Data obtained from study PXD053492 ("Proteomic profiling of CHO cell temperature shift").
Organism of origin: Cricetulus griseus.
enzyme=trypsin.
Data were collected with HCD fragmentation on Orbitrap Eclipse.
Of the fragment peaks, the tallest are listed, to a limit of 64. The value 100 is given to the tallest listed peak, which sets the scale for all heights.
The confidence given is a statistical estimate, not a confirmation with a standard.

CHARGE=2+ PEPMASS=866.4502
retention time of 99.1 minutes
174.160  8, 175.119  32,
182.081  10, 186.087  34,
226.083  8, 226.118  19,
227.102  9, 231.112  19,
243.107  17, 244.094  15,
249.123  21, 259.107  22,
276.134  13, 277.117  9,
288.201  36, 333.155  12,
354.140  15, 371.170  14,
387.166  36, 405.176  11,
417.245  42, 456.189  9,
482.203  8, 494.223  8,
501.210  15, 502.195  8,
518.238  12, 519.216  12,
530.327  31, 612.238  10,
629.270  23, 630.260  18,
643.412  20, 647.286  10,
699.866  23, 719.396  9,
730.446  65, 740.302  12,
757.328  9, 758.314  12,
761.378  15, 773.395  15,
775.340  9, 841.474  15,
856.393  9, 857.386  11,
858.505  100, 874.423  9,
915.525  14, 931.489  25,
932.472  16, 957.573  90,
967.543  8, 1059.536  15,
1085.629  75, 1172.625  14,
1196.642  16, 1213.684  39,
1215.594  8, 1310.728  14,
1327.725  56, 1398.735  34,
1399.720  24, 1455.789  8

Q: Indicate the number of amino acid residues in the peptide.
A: 14 residues long.

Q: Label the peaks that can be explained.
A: y1 175.119 | y2 288.201 | y3 417.245 | y4 530.327 | y5 643.412 | y6 730.446 | y7 858.505 | y8 957.573 | y9 1085.629 | y10 1213.684 | y11 1327.725 | y12 1455.789 | b2 277.117 | b3 405.176 | b4 519.216 | b5 647.286 | b6 775.340 | y7-NH3 841.474 | y12-H2O++ 719.396 | b2-H2O 259.107 | b3-H2O 387.166 | b4-H2O 501.210 | b4-NH3 502.195 | b5-H2O 629.270 | b5-NH3 630.260 | b6-H2O 757.328 | b6-NH3 758.314 | b7-H2O 856.393 | b7-NH3 857.386 | a2 249.123 | int. QN 243.107 | int. FQ 276.134 | int. QNQ 371.170 | int. FQNQ 518.238

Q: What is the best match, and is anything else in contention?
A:
* EFQNQQVQSLLELR	0.99